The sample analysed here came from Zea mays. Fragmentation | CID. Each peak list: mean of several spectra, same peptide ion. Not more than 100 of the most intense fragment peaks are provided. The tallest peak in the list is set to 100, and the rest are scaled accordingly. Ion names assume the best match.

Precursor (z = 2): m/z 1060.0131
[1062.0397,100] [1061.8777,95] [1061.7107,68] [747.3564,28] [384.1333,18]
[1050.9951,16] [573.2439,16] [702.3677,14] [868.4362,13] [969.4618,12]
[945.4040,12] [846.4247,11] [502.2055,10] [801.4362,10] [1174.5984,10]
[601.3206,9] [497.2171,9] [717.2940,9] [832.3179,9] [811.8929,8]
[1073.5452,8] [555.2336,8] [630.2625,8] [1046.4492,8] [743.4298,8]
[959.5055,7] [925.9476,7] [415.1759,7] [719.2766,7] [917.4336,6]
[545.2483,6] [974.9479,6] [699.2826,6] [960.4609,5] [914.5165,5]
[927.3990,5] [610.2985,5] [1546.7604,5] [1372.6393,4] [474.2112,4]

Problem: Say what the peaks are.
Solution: y3 = 384.13 | b4 = 415.18 | a5 = 474.21 | y4 = 497.22 | b5 = 502.21 | a6 = 545.25 | b6-H2O = 555.23 | b6 = 573.24 | y5 = 610.30 | b7 = 630.26 | b8-H2O = 699.28 | b8 = 717.29 | y6 = 747.36 | b16++ = 811.89 | b9 = 832.32 | y7 = 846.42 | b17++ = 868.44 | y17++ = 917.43 | b18++ = 925.95 | b10-H2O = 927.40 | b10 = 945.40 | y8 = 959.51 | b19-H2O++ = 960.46 | b19++ = 969.46 | y18++ = 974.95 | b11 = 1046.45 | parent-H2O++ = 1051.00 | y9 = 1073.55 | y10 = 1174.60 | b14 = 1372.64 | y14 = 1546.76

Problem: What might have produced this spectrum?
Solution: GIDESAGSDLTNLVHLIN[+0.9840]SY (near certain)

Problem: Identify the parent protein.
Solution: DIMBOA UDP-glucosyltransferase BX8 (Bx8, Q8W2B7), residues 440 to 459.

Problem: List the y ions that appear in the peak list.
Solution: y3, y4, y5, y6, y7, y8, y9, y10, y14, y17 and y18.